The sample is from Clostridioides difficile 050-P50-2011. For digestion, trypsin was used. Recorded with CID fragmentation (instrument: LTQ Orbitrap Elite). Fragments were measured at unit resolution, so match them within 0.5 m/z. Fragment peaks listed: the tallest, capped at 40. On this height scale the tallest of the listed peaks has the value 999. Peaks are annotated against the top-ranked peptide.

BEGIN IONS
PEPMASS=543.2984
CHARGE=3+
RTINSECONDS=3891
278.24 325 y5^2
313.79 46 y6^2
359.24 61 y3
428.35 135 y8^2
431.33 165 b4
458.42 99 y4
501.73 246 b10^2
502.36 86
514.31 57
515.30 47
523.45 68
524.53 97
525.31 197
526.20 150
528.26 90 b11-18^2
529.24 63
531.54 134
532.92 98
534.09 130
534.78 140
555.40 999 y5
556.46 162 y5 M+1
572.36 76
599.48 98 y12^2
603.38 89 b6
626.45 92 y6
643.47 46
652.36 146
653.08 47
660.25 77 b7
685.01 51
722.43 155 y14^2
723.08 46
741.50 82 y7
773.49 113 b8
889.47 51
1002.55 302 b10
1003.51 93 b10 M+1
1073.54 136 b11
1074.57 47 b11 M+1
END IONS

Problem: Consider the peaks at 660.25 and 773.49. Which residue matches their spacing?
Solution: The gap amounts to 113.24; the matching residue is leucine or isoleucine (L/I) at residue mass 113.08.

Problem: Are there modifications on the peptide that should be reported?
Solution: No modifications to list.

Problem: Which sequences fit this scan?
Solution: {"IAFVGDGINDAPVLAR": "99%"}

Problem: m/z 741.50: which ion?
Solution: For m/z 741.50, the assignment is y7: the last 7 residues (DAPVLAR), charge 1+.

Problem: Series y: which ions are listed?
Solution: y3, y4, y5, y6, y7, y8, y12 and y14.

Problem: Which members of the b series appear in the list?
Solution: b4, b6, b7, b8, b10 and b11.

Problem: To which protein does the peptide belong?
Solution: K/Mg/Cd/Cu/Zn/Na/Ca/Na/H-transporting P-type ATPase (cadA, A0AB74R2C8), residues 687 to 702; it is shared, with other genes numbering 1.